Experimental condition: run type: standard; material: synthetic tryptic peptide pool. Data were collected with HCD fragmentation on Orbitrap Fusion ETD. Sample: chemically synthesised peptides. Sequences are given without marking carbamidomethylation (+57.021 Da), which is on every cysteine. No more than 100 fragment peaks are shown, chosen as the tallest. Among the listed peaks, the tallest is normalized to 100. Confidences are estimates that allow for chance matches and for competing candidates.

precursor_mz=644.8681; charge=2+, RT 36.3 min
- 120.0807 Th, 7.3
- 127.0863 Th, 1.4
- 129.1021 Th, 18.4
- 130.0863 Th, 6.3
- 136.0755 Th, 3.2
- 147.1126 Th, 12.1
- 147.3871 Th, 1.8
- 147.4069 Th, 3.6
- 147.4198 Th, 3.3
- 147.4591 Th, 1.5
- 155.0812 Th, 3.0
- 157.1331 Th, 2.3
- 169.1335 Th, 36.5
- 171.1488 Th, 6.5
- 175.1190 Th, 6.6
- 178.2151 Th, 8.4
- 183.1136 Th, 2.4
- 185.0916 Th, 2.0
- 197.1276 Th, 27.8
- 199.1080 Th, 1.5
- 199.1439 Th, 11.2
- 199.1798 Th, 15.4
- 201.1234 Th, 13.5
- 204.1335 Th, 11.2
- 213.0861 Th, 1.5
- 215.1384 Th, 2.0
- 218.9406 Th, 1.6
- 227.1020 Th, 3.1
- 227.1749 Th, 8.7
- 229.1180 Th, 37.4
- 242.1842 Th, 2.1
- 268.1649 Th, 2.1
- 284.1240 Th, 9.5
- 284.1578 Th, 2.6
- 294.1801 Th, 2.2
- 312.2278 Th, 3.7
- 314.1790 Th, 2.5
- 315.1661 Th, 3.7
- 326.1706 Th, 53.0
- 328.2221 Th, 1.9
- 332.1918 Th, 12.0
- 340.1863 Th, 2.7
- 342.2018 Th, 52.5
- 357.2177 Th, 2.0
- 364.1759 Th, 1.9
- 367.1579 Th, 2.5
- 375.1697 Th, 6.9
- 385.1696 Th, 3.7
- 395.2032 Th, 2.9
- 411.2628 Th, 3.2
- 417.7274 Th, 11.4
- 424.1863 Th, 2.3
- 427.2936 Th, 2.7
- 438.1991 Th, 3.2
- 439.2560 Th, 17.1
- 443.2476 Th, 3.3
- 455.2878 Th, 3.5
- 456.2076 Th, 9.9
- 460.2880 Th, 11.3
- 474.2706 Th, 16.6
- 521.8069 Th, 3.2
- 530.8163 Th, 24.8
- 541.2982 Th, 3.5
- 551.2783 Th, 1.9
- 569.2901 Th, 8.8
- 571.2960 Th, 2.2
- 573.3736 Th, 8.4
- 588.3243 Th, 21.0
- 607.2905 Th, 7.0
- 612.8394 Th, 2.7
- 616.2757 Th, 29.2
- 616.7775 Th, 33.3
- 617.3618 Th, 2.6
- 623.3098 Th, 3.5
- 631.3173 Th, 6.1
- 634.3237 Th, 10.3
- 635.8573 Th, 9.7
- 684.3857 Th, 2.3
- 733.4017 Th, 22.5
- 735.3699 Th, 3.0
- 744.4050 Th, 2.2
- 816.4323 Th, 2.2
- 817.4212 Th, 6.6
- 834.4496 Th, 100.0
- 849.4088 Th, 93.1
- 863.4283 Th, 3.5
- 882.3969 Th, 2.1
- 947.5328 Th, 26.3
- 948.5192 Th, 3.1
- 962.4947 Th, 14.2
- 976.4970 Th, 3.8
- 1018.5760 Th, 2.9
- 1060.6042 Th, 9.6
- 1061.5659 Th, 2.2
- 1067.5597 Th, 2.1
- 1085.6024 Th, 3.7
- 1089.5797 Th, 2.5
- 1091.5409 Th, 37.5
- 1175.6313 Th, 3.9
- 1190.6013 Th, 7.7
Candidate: LDLITCLKQGK
Assignment confidence: 99%
Mods: only the fixed ones
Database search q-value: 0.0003
What each peak is: y1 = 147.1126; y2 = 204.1335; y3 = 332.1918; y4 = 460.2880; y5 = 573.3736; y6 = 733.4017; y7 = 834.4496; y7²⁺ = 417.7274; y8 = 947.5328; y8²⁺ = 474.2706; y9 = 1060.6042; y9²⁺ = 530.8163; y10 = 1175.6313; y10²⁺ = 588.3243; b2 = 229.1180; b3 = 342.2018; b4 = 455.2878; b9 = 1085.6024; y1-H2O = 129.1021; y1-NH3 = 130.0863; y3-H2O = 314.1790; y3-NH3 = 315.1661; y7-H2O = 816.4323; y7-NH3 = 817.4212; y9-H2O²⁺ = 521.8069; a2 = 201.1234; a4 = 427.2936; precursor-H2O²⁺ = 635.8573; int. IT-H2O = 197.1276; int. LI-CO = 199.1798; int. IT = 215.1384; int. LI = 227.1749; int. LK = 242.1842; int. LIT = 328.2221; int. ITC = 375.1697; int. DLIT = 443.2476